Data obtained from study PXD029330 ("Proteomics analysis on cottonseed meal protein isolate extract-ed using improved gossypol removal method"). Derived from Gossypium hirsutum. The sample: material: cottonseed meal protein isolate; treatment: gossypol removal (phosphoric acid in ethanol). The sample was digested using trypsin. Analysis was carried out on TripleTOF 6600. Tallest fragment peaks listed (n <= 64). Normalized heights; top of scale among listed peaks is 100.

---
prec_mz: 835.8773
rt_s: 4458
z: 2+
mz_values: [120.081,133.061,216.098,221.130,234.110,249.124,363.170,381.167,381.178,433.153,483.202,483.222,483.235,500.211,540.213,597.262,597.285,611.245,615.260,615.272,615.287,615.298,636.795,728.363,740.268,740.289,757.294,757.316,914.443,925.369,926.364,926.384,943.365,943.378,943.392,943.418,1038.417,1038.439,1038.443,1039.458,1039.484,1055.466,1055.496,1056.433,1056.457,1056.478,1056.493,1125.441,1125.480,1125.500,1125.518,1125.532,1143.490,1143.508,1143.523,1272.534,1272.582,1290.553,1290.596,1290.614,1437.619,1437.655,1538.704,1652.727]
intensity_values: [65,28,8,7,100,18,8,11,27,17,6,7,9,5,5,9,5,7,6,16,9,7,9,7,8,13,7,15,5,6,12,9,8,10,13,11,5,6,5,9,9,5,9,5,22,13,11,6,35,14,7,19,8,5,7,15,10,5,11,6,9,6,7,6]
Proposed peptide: QAGNEGAEWISFFTN
ID confidence: 99%
Explained intensity: 50%
Residues whose order the peaks leave open: Q1-E5, G6-E8
Peak assignments:
234.110	y(2)
120.081	imm F
133.061	y(1)
381.178	y(3)
249.124	int(FT)
757.316	b(8)
1125.500	b(11)-H2O
740.289	b(8)-NH3
1056.478	b(10)
943.392	b(9)
926.364	b(9)-NH3
1039.458	b(10)-NH3
363.170	y(3)-H2O
216.098	y(2)-H2O
728.363	y(6)
221.130	int(FT-CO)
483.222	int(SFFT)
611.245	b(7)-NH3
1538.704	b(14)
1437.655	b(13)
914.443	y(7)
1143.508	b(11)
500.211	b(5)